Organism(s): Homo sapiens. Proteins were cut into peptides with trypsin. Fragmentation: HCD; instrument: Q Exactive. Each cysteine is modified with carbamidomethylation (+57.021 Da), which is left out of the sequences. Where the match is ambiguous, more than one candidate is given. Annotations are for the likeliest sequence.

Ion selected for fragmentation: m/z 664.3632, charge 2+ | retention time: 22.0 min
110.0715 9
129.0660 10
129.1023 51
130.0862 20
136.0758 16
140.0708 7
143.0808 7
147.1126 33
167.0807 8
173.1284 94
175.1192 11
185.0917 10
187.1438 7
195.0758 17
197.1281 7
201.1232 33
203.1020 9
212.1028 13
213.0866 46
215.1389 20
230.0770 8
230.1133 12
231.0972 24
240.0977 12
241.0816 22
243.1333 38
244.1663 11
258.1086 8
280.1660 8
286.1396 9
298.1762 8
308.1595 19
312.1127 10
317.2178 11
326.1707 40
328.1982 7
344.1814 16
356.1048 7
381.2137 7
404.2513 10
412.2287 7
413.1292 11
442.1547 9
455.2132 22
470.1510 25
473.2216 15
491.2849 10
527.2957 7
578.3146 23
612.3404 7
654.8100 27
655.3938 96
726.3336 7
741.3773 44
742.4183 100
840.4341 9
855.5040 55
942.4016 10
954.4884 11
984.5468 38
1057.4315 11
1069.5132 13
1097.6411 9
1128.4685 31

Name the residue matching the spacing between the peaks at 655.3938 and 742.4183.
They sit 87.0245 apart, and that matches serine (S) (residue mass 87.0320).

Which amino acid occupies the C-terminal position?
K (lysine).

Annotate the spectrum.
y(1) +K (147.1126); y(2) +P (244.1663); y(6) (655.3938); y(6)(2+) (328.1982); y(7) +S (742.4183); y(8) +L (855.5040); y(9) +E (984.5468); b(2) +ET (231.0972); b(3) +I (344.1814); b(4) +E (473.2216); y(1)-H2O (129.1023); y(1)-NH3 (130.0862); b(2)-H2O (213.0866); b(3)-H2O (326.1707); b(4)-H2O (455.2132); a(2) (203.1020); int(SP-H2O) (167.0807); int(LS-CO) (173.1284); int(SP) (185.0917); int(TI-CO) (187.1438); int(TI-H2O) (197.1281); int(LS) (201.1232); int(TI) (215.1389); int(IE) (243.1333); int(LSP-H2O) (280.1660); int(SPT) (286.1396); int(LSP) (298.1762); int(PTGR) (412.2287)

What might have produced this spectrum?
ETIELSPTGRPK
Estimated confidence: 0.99
Runners-up: -
Another precursor seems to contribute: QEDGGVYSSSGLK, charge 2, m/z 663.81; its peaks: b(2) (258.1086); y(3) (317.2178); y(4) (404.2513); y(5) (491.2849); y(6) (578.3146); y(7) (741.3773); y(10) (954.4884); y(11) (1069.5132)